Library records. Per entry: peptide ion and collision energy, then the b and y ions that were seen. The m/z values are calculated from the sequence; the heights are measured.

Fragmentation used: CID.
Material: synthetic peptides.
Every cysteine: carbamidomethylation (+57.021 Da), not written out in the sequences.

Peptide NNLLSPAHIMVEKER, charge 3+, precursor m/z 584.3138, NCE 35
175.119 : 3 y1
229.093 : 97 b2
281.153 : 1 y4(2+)
304.162 : 2 y2
330.687 : 1 y5(2+)
342.177 : 192 b3
396.208 : 4 y6(2+)
424.225 : 12 b8(2+)
432.257 : 5 y3
452.750 : 23 y7(2+)
455.261 : 43 b4
521.279 : 7 y8(2+)
542.293 : 11 b5
546.287 : 32 b10(2+)
556.798 : 16 y9(2+)
605.324 : 79 y10(2+)
639.346 : 3 b6
648.840 : 622 y11(2+)
660.342 : 7 b12(2+)
660.367 : 7 y5
705.382 : 999 y12(2+)
710.383 : 13 b7
761.924 : 459 y13(2+)
788.911 : 3 b14(2+)
791.408 : 11 y6
818.946 : 12 y14(2+)
847.442 : 2 b8
904.492 : 3 y7
960.526 : 1 b9
1041.551 : 1 y8
1091.567 : 1 b10
1112.588 : 1 y9
1209.641 : 1 y10
1296.673 : 1 y11
1319.678 : 1 b12

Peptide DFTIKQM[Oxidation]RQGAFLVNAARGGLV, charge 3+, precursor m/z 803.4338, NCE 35
231.170 : 5 y2
263.103 : 29 b2
288.192 : 4 y3
303.168 : 18 b5(2+)
322.198 : 8 y7(2+)
345.213 : 15 y4
364.150 : 72 b3
367.198 : 20 b6(2+)
379.219 : 18 y8(2+)
477.234 : 25 b4
485.296 : 29 y10(2+)
501.314 : 78 y5
518.766 : 32 b8(2+)
572.352 : 152 y6
582.795 : 55 b9(2+)
594.348 : 40 y12(2+)
605.329 : 93 b5
611.306 : 45 b10(2+)
622.859 : 54 y13(2+)
643.389 : 132 y7
646.824 : 125 b11(2+)
720.359 : 129 b12(2+)
733.388 : 121 b6
757.432 : 554 y8
764.939 : 999 y15(2+)
776.901 : 600 b13(2+)
826.435 : 95 b14(2+)
838.457 : 102 y16(2+)
856.500 : 404 y9
880.423 : 47 b7
883.456 : 98 b15(2+)
902.486 : 459 y17(2+)
918.975 : 127 b16(2+)
954.493 : 59 b17(2+)
966.533 : 459 y18(2+)
969.584 : 234 y10
1023.076 : 90 y19(2+)
1032.544 : 93 b18(2+)
1036.524 : 27 b8
1073.599 : 263 y20(2+)
1089.565 : 181 b20(2+)
1116.652 : 124 y11
1146.108 : 123 b21(2+)
1164.583 : 24 b9
1187.690 : 161 y12
1221.604 : 12 b10
1244.711 : 52 y13
1292.642 : 54 b11
1372.770 : 14 y14
1439.710 : 3 b12
1528.871 : 1 y15
1552.794 : 3 b13
1651.862 : 1 b14

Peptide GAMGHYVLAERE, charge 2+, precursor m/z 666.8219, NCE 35
260.106 : 7 b3
304.162 : 115 y2
309.129 : 3 b6(2+)
317.128 : 14 b4
415.205 : 18 b8(2+)
433.204 : 112 y3
440.232 : 4 y7(2+)
454.187 : 281 b5
504.241 : 391 y4
508.762 : 384 y8(2+)
515.245 : 14 b10(2+)
537.272 : 176 y9(2+)
593.295 : 305 b11(2+)
602.793 : 381 y10(2+)
617.250 : 971 b6
617.325 : 971 y5
638.311 : 86 y11(2+)
716.318 : 999 b7
716.394 : 999 y6
829.403 : 234 b8
879.457 : 958 y7
900.440 : 106 b9
1016.516 : 140 y8
1029.482 : 100 b10
1073.537 : 160 y9
1185.583 : 2 b11
1204.578 : 22 y10

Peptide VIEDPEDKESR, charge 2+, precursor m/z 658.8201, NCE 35
213.160 : 111 b2
262.151 : 144 y2
317.661 : 4 y5(2+)
342.202 : 101 b3
382.183 : 4 y6(2+)
391.194 : 42 y3
430.709 : 571 y7(2+)
457.229 : 212 b4
488.223 : 235 y8(2+)
519.289 : 325 y4
528.248 : 8 b9(2+)
552.744 : 401 y9(2+)
554.282 : 36 b5
571.764 : 3 b10(2+)
609.286 : 150 y10(2+)
634.315 : 117 y5
683.325 : 25 b6
763.358 : 48 y6
798.352 : 164 b7
860.411 : 999 y7
926.447 : 19 b8
975.438 : 235 y8
1055.489 : 166 b9
1104.480 : 395 y9
1142.521 : 11 b10
1217.564 : 5 y10

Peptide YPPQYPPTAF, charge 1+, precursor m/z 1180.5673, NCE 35
435.224 : 28 y4
486.235 : 74 b4
532.277 : 999 y5
649.298 : 281 b5
695.340 : 182 y6
746.351 : 38 b6
823.398 : 13 y7
843.404 : 10 b7
920.451 : 337 y8
944.451 : 64 b8
1015.488 : 323 b9
1017.504 : 182 y9

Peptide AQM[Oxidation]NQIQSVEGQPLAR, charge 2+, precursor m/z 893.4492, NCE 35
347.138 : 17 b3
359.240 : 19 y3
435.246 : 1 y8(2+)
456.293 : 999 y4
461.181 : 21 b4
478.762 : 3 y9(2+)
542.791 : 1 y10(2+)
584.352 : 81 y5
589.240 : 77 b5
599.333 : 7 y11(2+)
641.373 : 550 y6
663.362 : 2 y12(2+)
702.324 : 174 b6
720.384 : 10 y13(2+)
770.416 : 702 y7
793.901 : 134 y14(2+)
830.383 : 191 b7
857.931 : 41 y15(2+)
869.484 : 178 y8
917.415 : 46 b8
956.516 : 518 y9
1016.483 : 233 b9
1084.575 : 564 y10
1145.526 : 234 b10
1197.659 : 232 y11
1202.547 : 62 b11
1325.717 : 40 y12
1330.606 : 699 b12
1427.658 : 6 b13
1439.760 : 85 y13
1540.742 : 69 b14
1586.796 : 18 y14
1611.780 : 104 b15

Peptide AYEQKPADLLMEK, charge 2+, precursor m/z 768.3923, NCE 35
235.108 : 38 b2
276.155 : 16 y2
359.182 : 4 b6(2+)
364.150 : 50 b3
394.701 : 1 b7(2+)
407.196 : 45 y3
410.218 : 1 y7(2+)
452.214 : 3 b8(2+)
458.744 : 4 y8(2+)
492.209 : 72 b4
520.280 : 37 y4
522.792 : 11 y9(2+)
565.298 : 9 b10(2+)
586.821 : 33 y10(2+)
620.304 : 41 b5
630.818 : 5 b11(2+)
633.364 : 210 y5
651.342 : 67 y11(2+)
695.340 : 13 b12(2+)
717.357 : 10 b6
732.874 : 63 y12(2+)
748.391 : 35 y6
788.394 : 18 b7
819.428 : 20 y7
903.421 : 149 b8
916.481 : 999 y8
1016.505 : 29 b9
1044.576 : 152 y9
1129.589 : 64 b10
1172.634 : 34 y10
1260.629 : 46 b11
1301.677 : 23 y11
1389.672 : 53 b12

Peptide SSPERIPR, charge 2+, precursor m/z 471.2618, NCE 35
175.071 : 205 b2
175.119 : 205 y1
271.182 : 999 y4(2+)
272.124 : 326 b3
272.172 : 326 y2
279.138 : 8 b5(2+)
335.680 : 12 b6(2+)
335.703 : 12 y5(2+)
384.206 : 888 b7(2+)
384.230 : 888 y6(2+)
385.256 : 224 y3
401.167 : 23 b4
427.746 : 182 y7(2+)
541.357 : 51 y4
557.268 : 213 b5
670.352 : 185 b6
670.399 : 185 y5
767.405 : 185 b7
767.452 : 185 y6
854.484 : 1 y7

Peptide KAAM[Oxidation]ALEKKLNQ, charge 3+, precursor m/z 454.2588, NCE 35
136.092 : 1 b3(2+)
147.076 : 60 y1
200.139 : 3 b2
209.610 : 4 b4(2+)
245.128 : 6 b5(2+)
261.119 : 33 y2
271.176 : 3 b3
301.670 : 24 b6(2+)
315.700 : 71 y5(2+)
366.191 : 2 b7(2+)
374.203 : 11 y3
380.222 : 19 y6(2+)
418.212 : 40 b4
430.239 : 5 b8(2+)
472.282 : 110 y8(2+)
489.249 : 134 b5
494.286 : 15 b9(2+)
502.298 : 53 y4
545.800 : 33 y9(2+)
550.828 : 59 b10(2+)
581.318 : 401 y10(2+)
602.333 : 30 b6
607.850 : 186 b11(2+)
616.837 : 999 y11(2+)
630.393 : 78 y5
731.376 : 36 b7
759.436 : 97 y6
859.471 : 8 b8
872.520 : 11 y7
943.557 : 8 y8
987.566 : 1 b9

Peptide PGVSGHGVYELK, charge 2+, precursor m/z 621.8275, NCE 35
254.150 : 102 b3
260.197 : 391 y2
268.135 : 8 b6(2+)
296.646 : 11 b7(2+)
341.182 : 65 b4
346.180 : 11 b8(2+)
389.239 : 54 y3
398.203 : 44 b5
423.229 : 31 y7(2+)
427.711 : 22 b9(2+)
451.740 : 37 y8(2+)
492.233 : 190 b10(2+)
495.256 : 145 y9(2+)
535.262 : 350 b6
544.790 : 277 y10(2+)
548.775 : 126 b11(2+)
552.303 : 262 y4
573.301 : 452 y11(2+)
592.284 : 78 b7
651.371 : 53 y5
691.352 : 230 b8
708.393 : 426 y6
845.452 : 258 y7
854.416 : 131 b9
902.473 : 341 y8
983.458 : 999 b10
989.505 : 543 y9
1088.573 : 54 y10
1096.542 : 398 b11
1145.595 : 64 y11

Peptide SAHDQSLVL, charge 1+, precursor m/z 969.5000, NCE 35
296.135 : 4 b3
344.254 : 1 y3
411.162 : 27 b4
431.286 : 1 y4
539.221 : 60 b5
559.345 : 6 y5
626.253 : 70 b6
674.372 : 2 y6
739.337 : 324 b7
811.431 : 96 y7
838.405 : 999 b8
882.468 : 4 y8